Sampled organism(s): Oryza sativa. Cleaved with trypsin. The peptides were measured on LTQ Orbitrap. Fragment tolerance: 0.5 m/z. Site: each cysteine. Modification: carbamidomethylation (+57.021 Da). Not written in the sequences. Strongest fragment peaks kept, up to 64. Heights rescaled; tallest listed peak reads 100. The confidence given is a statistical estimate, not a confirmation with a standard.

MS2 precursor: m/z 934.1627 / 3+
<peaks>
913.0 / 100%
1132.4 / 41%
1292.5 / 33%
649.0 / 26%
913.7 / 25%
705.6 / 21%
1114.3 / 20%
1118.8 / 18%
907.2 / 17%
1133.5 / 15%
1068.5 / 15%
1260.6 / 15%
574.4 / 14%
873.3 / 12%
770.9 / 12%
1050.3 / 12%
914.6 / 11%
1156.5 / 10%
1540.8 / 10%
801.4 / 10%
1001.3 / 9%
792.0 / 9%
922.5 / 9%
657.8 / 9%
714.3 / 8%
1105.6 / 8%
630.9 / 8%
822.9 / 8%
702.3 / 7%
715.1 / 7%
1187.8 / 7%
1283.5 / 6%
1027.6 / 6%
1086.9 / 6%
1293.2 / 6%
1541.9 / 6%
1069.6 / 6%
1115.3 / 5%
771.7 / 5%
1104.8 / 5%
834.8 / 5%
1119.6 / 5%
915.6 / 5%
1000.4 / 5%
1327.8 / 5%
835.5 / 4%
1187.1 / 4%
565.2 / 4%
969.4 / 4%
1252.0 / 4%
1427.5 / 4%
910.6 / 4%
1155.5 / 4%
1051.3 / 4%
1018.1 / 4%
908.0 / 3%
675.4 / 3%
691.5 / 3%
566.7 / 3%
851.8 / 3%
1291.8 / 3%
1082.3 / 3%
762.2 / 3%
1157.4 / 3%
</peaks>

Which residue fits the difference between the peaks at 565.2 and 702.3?
Gap: 137.1 | Match: histidine (H) | Residue mass: 137.1

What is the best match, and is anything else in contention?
{"ALNEHHVLLEGTLLKPNM[+15.9949]VTPGSDAK": "99%"}

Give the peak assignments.
b5	565.2
y6	574.4
y12^2	630.9
b12^2	657.8
y7	675.4
b6	702.3
b13-18^2	705.6
b13^2	714.3
b14^2	770.9
y22^3	792.0
b7	801.4
y16^2	822.9
y24^3	873.3
b9	1027.6
y20^2	1050.3
b20^2	1114.3
y21^2	1118.8
y11	1132.4
y11 M+1	1133.5
b10	1156.5
b10 M+1	1157.4
y22^2	1187.1
y12	1260.6
b24^2	1292.5
b25^2	1327.8
b14	1540.8
b14 M+1	1541.9

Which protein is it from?
Fructose-bisphosphate aldolase 1, cytoplasmic (FBA1, P17784), residues 211 to 236 (other genes whose proteins hold it: 1).